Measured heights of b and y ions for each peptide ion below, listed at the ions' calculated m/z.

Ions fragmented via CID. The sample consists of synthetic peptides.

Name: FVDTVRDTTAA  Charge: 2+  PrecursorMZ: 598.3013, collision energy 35
247.144 (170) <b2>
262.140 (30) <y3>
362.171 (100) <b3>
363.187 (30) <y4>
417.211 (40) <b7²⁺>
463.219 (80) <b4>
467.735 (110) <b8²⁺>
475.233 (20) <y9²⁺>
478.214 (40) <y5>
518.259 (250) <b9²⁺>
524.767 (519) <y10²⁺>
553.777 (999) <b10²⁺>
562.287 (200) <b5>
634.315 (330) <y6>
718.388 (120) <b6>
733.384 (110) <y7>
833.415 (40) <b7>
834.432 (150) <y8>
934.463 (180) <b8>
949.458 (769) <y9>
1035.510 (330) <b9>
1048.527 (30) <y10>
1106.548 (10) <b10>

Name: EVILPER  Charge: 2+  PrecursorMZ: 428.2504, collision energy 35
229.118 (50) <b2>
314.195 (40) <y5²⁺>
342.202 (30) <b3>
401.214 (999) <y3>
455.286 (20) <b4>
514.298 (150) <y4>
627.382 (120) <y5>

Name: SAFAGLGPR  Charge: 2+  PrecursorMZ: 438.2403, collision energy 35
159.076 (130) <b2>
175.119 (999) <y1>
272.172 (120) <y2>
285.672 (30) <y6²⁺>
306.145 (200) <b3>
329.193 (500) <y3>
359.206 (859) <y7²⁺>
377.182 (270) <b4>
394.724 (150) <y8²⁺>
442.277 (10) <y4>
499.299 (529) <y5>
547.287 (290) <b6>
570.336 (539) <y6>
604.309 (80) <b7>
701.362 (579) <b8>
717.404 (480) <y7>

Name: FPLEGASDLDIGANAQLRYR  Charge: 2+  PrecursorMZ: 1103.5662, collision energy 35
487.255 (40) <b4>
581.328 (220) <y10²⁺>
615.314 (30) <b6>
638.841 (10) <y11²⁺>
695.383 (280) <y12²⁺>
702.346 (20) <b7>
735.426 (10) <y5>
752.897 (10) <y13²⁺>
796.413 (20) <y14²⁺>
806.463 (30) <y6>
817.373 (260) <b8>
831.932 (10) <y15²⁺>
860.442 (539) <y16²⁺>
920.506 (20) <y7>
924.964 (140) <y17²⁺>
930.457 (30) <b9>
981.506 (220) <y18²⁺>
991.543 (20) <y8>
1016.510 (10) <b19²⁺>
1030.032 (60) <y19²⁺>
1045.484 (609) <b10>
1048.565 (70) <y9>
1158.568 (10) <b11>
1161.649 (999) <y10>
1215.589 (20) <b12>
1276.676 (30) <y11>
1389.760 (420) <y12>
1591.819 (10) <y14>
1868.950 (10) <b18>

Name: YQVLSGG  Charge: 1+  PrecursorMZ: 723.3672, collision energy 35
220.093 (40) <y3>
292.129 (549) <b2>
333.177 (80) <y4>
391.198 (929) <b3>
432.245 (410) <y5>
504.282 (899) <b4>
560.304 (20) <y6>
591.314 (999) <b5>
648.335 (559) <b6>

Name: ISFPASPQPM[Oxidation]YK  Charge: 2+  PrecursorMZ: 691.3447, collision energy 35
348.192 (20) <b3>
445.245 (10) <b4>
516.282 (30) <b5>
517.752 (909) <y9²⁺>
554.264 (190) <y4>
591.287 (999) <y10²⁺>
603.314 (60) <b6>
634.803 (40) <y11²⁺>
682.323 (90) <y5>
779.376 (310) <y6>
828.425 (100) <b8>
866.408 (140) <y7>
937.445 (60) <y8>
1034.498 (569) <y9>
1072.513 (10) <b10>
1181.566 (20) <y10>
1235.577 (30) <b11>

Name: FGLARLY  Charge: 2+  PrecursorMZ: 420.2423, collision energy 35
182.081 (170) <y1>
205.097 (430) <b2>
273.163 (130) <b5²⁺>
295.165 (80) <y2>
318.181 (460) <b3>
329.705 (40) <b6²⁺>
346.708 (10) <y6²⁺>
389.218 (60) <b4>
451.266 (230) <y3>
522.303 (999) <y4>
545.319 (110) <b5>
635.388 (729) <y5>
658.404 (310) <b6>
692.409 (490) <y6>

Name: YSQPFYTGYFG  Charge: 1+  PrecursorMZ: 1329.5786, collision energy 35
544.240 (30) <y5>
623.282 (40) <b5>
707.304 (100) <y6>
786.346 (150) <b6>
854.372 (20) <y7>
887.393 (150) <b7>
944.415 (100) <b8>
951.425 (999) <y8>
1079.483 (190) <y9>
1107.478 (260) <b9>
1166.515 (30) <y10>
1254.547 (250) <b10>